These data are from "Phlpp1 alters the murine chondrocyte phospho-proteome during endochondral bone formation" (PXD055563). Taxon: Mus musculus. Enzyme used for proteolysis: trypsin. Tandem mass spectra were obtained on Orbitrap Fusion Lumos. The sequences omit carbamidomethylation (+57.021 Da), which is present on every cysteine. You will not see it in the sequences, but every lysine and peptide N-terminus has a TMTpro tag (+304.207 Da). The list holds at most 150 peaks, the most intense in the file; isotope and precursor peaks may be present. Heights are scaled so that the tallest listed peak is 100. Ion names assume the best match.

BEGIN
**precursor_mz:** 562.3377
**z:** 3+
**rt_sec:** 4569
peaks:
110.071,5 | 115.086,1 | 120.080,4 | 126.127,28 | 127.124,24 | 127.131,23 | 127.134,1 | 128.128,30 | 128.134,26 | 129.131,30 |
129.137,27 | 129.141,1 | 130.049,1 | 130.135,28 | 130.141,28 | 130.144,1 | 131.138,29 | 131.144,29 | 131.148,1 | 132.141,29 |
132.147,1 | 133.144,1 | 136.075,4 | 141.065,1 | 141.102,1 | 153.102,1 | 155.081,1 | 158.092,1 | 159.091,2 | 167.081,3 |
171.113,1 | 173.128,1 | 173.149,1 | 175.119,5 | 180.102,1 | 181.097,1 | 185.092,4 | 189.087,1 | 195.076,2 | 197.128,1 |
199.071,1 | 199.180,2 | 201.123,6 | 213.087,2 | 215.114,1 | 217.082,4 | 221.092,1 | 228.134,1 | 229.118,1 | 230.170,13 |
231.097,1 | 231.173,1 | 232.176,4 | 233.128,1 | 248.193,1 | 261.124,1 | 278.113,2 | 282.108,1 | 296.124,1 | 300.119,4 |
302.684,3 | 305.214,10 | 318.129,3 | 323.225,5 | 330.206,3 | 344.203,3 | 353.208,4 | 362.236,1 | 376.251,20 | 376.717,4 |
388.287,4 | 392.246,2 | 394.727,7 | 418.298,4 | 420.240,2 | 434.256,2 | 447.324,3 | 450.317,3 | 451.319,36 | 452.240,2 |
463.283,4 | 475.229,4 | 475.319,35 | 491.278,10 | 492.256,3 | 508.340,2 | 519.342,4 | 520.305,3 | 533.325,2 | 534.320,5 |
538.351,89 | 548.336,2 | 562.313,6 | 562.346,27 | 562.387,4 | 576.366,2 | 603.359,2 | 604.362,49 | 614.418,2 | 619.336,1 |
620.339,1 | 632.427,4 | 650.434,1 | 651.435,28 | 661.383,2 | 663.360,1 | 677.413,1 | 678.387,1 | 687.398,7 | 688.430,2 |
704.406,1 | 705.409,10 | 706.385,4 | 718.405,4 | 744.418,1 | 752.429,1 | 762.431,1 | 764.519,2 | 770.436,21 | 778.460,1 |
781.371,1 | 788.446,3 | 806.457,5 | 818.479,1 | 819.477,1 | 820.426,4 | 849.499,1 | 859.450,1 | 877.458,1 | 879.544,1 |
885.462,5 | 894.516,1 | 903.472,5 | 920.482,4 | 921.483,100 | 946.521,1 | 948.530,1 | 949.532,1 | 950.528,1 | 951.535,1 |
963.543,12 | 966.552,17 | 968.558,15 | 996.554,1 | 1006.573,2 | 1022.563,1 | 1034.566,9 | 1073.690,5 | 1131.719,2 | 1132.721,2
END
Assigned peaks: y(1) +K at 451.319 | y(2) +S at 538.351 | y(3) +I at 651.435 | y(4) +I at 764.519 | y(5) +D at 879.544 | b(1) +A at 376.251 | b(2) +V at 475.319 | b(3) +E at 604.362 | b(4) +T at 705.409 | b(5) +T at 806.457 | b(6) +D at 921.483 | b(7) +I at 1034.566 | b(4)-H2O at 687.398 | b(5)-H2O at 788.446 | b(6)-H2O at 903.472 | a(2) at 447.324 | a(3) at 576.366 | a(4) at 677.413 | a(5) at 778.460 | a(7) at 1006.573 | int(IS-CO) at 173.128 | int(TD-CO) at 189.087 | int(TD-H2O) at 199.071 | int(IS) at 201.123 | int(ET-H2O) at 213.087 | int(TD) at 217.082 | int(VE) at 229.118 | int(ET) at 231.097 | int(TTD-H2O) at 300.119 | int(TTD) at 318.129 | cleaved tag at 305.214 | reporter ion at 126.127 | reporter ion at 127.124 | reporter ion at 127.131 | reporter ion at 127.134 | reporter ion at 128.128 | reporter ion at 128.134 | reporter ion at 129.131 | reporter ion at 129.137 | reporter ion at 129.141 | reporter ion at 130.135 | reporter ion at 130.141 | reporter ion at 130.144 | reporter ion at 131.138 | reporter ion at 131.144 | reporter ion at 131.148 | reporter ion at 132.141 | reporter ion at 132.147 | reporter ion at 133.144
What it could be:
  AVETTDIISK (very high, 99%)
Modifications: only the fixed ones
Theoretical neutral mass: 1683.9904 Da
Share of listed intensity explained: 71%
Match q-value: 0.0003
Organism: Mus musculus
Order taken from the database: none